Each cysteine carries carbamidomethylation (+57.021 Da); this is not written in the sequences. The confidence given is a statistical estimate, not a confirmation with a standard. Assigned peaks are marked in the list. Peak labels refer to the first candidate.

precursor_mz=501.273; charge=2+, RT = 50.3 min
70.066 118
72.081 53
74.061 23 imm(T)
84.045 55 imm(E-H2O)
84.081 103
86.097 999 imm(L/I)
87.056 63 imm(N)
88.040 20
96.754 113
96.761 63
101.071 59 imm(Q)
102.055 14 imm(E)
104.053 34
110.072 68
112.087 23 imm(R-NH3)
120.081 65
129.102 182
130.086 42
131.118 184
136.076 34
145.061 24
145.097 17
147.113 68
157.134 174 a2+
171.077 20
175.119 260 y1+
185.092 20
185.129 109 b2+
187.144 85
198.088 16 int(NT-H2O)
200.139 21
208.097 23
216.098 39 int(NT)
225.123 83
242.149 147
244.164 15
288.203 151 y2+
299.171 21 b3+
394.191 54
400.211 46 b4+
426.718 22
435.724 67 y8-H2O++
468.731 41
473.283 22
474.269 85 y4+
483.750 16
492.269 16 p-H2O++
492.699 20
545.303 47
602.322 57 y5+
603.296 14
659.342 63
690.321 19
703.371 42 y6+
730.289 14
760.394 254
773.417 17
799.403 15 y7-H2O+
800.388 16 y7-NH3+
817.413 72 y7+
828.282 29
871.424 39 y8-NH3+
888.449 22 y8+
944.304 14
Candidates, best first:
1. LANTQGEIR: high
Modifications: none
Calculated monoisotopic mass: 1000.5302 Da
Cleavages seen: 7 of 8
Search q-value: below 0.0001
Protein: Arginine-glutamic acid dipeptide repeats protein (TRIADDRAFT_57654, B3S020)
Protein positions: 139-147
Precursor neutral mass: 1000.531 Da

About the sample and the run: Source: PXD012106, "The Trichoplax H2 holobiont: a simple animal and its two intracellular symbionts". The sample was sourced from Trichoplax sp. H2. Experimental condition: material: whole animals. Digest: trypsin. Note that the data were acquired on Q Exactive with HCD fragmentation.